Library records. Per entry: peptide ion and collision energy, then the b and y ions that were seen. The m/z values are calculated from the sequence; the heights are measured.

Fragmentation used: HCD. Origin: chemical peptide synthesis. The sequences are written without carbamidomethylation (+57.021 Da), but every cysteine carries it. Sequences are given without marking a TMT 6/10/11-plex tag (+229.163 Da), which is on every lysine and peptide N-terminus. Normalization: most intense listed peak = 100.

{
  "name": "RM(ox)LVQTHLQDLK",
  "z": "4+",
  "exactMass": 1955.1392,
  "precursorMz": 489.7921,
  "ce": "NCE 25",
  "mzs": [361.884, 366.726, 371.213, 376.276, 408.908, 423.268, 451.594, 487.786, 489.360, 542.322, 556.316, 604.387, 612.858, 732.445],
  "intensities": [23, 15, 23, 54, 15, 15, 54, 15, 92, 23, 100, 85, 31, 38],
  "label": ["y7³⁺", "y4²⁺", "b7³⁺", "y1", "b8³⁺", "y5²⁺", "b9³⁺", "b6²⁺", "y2", "y7²⁺", "b7²⁺", "y3", "b8²⁺", "y4"]
}

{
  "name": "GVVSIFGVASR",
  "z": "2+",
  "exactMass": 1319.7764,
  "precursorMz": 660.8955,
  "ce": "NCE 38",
  "mzs": [175.119, 262.151, 287.192, 333.188, 386.260, 432.257, 485.328, 489.278, 572.361, 636.346, 685.445, 749.430, 832.513, 836.462, 889.534, 935.531, 988.603, 1034.599, 1059.640, 1146.672],
  "intensities": [88, 12, 48, 14, 87, 7, 57, 24, 100, 36, 92, 20, 29, 50, 87, 54, 30, 14, 20, 20],
  "label": ["y1", "y2", "b1", "y3", "b2", "y4", "b3", "y5", "b4", "y6", "b5", "y7", "b6", "y8", "b7", "y9", "b8", "y10", "b9", "b10"]
}

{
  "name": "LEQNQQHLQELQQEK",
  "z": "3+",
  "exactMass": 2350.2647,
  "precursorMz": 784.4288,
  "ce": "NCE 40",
  "mzs": [343.254, 376.276, 472.297, 505.318, 554.291, 600.355, 610.833, 633.377, 674.862, 691.385, 714.398, 739.383, 761.435, 795.925, 842.457, 874.520, 970.516, 1003.562, 1107.574, 1131.621, 1220.658, 1244.705, 1348.717, 1381.764],
  "intensities": [40, 52, 58, 39, 44, 52, 15, 33, 13, 1, 58, 9, 26, 1, 73, 22, 100, 16, 9, 13, 1, 7, 1, 1],
  "label": ["b1", "y1", "b2", "y2", "b7²⁺", "b3", "b8²⁺", "y3", "b9²⁺", "y9²⁺", "b4", "b10²⁺", "y4", "b11²⁺", "b5", "y5", "b6", "y6", "b7", "y7", "b8", "y8", "b9", "y9"]
}

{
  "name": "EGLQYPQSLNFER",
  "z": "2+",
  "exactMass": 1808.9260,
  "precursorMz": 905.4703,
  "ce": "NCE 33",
  "mzs": [175.119, 304.162, 359.213, 416.234, 451.230, 529.318, 565.273, 657.377, 678.357, 765.389, 820.440, 893.448, 917.493, 990.500, 1045.552, 1132.584, 1153.564, 1245.668, 1281.622, 1359.711, 1394.706, 1451.728, 1506.779, 1635.822],
  "intensities": [50, 5, 48, 25, 5, 48, 11, 91, 7, 11, 100, 5, 3, 90, 11, 10, 36, 8, 20, 8, 6, 29, 2, 8],
  "label": ["y1", "y2", "b1", "b2", "y3", "b3", "y4", "b4", "y5", "y6", "b5", "y7", "b6", "y8", "b7", "b8", "y9", "b9", "y10", "b10", "y11", "y12", "b11", "b12"]
}

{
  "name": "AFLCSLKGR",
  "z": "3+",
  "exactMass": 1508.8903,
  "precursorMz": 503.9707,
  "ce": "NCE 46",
  "mzs": [175.119, 232.140, 301.207, 351.745, 448.276, 475.276, 561.360, 605.352, 721.390, 789.514, 808.422, 921.507, 949.545, 1062.629],
  "intensities": [28, 11, 63, 3, 100, 4, 36, 4, 19, 8, 12, 4, 11, 6],
  "label": ["y1", "y2", "b1", "y4²⁺", "b2", "y6²⁺", "b3", "y8²⁺", "b4", "y5", "b5", "b6", "y6", "y7"]
}